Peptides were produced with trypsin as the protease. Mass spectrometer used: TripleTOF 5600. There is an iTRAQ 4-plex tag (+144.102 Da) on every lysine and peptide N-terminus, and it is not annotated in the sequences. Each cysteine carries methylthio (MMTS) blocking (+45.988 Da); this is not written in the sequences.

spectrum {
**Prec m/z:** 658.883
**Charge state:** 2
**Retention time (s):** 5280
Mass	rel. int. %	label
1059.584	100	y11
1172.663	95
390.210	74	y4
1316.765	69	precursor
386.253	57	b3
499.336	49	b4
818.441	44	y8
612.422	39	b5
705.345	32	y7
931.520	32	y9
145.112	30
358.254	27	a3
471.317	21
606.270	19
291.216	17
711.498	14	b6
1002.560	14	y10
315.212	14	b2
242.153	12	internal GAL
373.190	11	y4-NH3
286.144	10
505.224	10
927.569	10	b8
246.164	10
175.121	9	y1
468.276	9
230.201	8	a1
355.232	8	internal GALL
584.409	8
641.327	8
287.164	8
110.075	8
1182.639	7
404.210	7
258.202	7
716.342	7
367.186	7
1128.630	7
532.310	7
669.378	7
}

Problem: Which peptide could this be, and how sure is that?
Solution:
  IGALLVTDSGAR (99%)